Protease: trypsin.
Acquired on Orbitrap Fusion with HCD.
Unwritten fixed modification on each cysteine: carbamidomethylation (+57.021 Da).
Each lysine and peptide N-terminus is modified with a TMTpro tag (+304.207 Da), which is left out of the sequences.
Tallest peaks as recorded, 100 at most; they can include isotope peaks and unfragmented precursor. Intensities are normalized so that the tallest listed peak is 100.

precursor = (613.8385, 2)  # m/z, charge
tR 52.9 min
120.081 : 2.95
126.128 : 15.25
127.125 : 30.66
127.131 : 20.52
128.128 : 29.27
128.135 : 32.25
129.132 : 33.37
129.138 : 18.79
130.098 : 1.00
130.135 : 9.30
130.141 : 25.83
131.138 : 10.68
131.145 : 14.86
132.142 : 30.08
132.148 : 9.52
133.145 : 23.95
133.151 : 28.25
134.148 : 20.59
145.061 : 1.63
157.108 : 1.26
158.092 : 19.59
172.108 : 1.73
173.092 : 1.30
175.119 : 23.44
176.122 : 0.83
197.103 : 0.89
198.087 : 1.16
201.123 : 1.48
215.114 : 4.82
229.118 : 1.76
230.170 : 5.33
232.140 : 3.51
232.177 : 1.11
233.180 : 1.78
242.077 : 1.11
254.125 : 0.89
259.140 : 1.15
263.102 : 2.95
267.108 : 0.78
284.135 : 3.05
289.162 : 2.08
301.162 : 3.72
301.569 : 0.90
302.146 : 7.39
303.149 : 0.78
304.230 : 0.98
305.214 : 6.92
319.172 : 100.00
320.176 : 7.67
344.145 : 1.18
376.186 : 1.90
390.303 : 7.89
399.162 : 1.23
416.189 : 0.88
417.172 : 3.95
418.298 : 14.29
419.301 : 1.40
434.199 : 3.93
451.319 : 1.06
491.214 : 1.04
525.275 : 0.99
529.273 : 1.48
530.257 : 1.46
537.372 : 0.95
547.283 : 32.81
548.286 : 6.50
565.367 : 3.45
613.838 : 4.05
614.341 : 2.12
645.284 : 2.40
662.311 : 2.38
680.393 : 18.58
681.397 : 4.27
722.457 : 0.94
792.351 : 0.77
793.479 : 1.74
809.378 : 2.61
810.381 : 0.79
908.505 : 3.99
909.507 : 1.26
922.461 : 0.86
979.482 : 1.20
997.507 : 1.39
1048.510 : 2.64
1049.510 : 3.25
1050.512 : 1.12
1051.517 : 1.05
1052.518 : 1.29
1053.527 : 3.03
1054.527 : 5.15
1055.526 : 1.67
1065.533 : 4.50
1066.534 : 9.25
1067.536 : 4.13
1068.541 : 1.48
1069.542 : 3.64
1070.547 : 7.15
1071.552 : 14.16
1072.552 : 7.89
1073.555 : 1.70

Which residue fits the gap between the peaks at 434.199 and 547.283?
Gap: 113.084 | Match: leucine or isoleucine (L/I) | Residue mass: 113.084

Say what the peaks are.
mz,ion
175.119,y1 +R
232.140,y2 +G
319.172,y3 +S
434.199,y4 +D
547.283,y5 +I
662.311,y6 +D
809.378,y7 +F
418.298,b1 +L
565.367,b2 +F
680.393,b3 +D
793.479,b4 +I
908.505,b5 +D
157.108,y1-H2O
158.092,y1-NH3
215.114,y2-NH3
301.162,y3-H2O
302.146,y3-NH3
416.189,y4-H2O
417.172,y4-NH3
529.273,y5-H2O
530.257,y5-NH3
645.284,y6-NH3
792.351,y7-NH3
390.303,a1
537.372,a2
613.838,precursor(2+)
145.061,internal SG
201.123,internal DI-CO
229.118,internal DI
263.102,internal FD
344.145,internal DID
376.186,internal FDI
491.214,internal FDID
120.081,imm(F)
305.214,intact tag
126.128,reporter
127.125,reporter
127.131,reporter
128.128,reporter
128.135,reporter
129.132,reporter
129.138,reporter
130.135,reporter
130.141,reporter
131.138,reporter
131.145,reporter
132.142,reporter
132.148,reporter
133.145,reporter
133.151,reporter
134.148,reporter
176.122,y1+i
303.149,y3-NH3+i
320.176,y3+i
419.301,b1+i
548.286,y5+i
614.341,precursor(2+)+i
681.397,b3+i
810.381,y7+i
909.507,b5+i

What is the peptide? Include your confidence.
LFDIDSGR (99%)

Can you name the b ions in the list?
b1, b2, b3, b4 and b5.

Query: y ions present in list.
y1, y2, y3, y4, y5, y6 and y7.